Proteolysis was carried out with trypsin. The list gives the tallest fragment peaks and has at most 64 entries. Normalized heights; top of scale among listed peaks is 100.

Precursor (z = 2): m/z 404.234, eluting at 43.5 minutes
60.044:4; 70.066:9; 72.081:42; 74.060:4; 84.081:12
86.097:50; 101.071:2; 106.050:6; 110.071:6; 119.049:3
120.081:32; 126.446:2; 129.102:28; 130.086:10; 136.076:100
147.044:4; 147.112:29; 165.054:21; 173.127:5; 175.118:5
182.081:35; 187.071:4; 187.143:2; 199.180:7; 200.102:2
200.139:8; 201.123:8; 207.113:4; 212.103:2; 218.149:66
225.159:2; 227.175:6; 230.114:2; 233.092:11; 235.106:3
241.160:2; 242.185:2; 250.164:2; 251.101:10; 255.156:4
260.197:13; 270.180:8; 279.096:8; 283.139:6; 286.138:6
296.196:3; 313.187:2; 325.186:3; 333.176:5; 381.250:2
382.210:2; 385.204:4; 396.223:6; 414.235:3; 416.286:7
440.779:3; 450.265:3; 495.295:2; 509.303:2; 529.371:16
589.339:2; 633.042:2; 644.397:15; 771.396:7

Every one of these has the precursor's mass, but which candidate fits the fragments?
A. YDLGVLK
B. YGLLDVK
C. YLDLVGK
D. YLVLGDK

Final answer: A, YDLGVLK.

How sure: 0.99
Ions assigned: 147.11 (y1) | 260.20 (y2) | 416.29 (y4) | 529.37 (y5) | 644.40 (y6) | 279.10 (b2) | 129.10 (y1-H2O) | 130.09 (y1-NH3) | 242.19 (y2-H2O) | 251.10 (a2) | 270.18 (int LGV) | 286.14 (int DLG) | 385.20 (int DLGV) | 72.08 (immonium V) | 84.08 (immonium K-NH3) | 86.10 (immonium L/I) | 136.08 (immonium Y)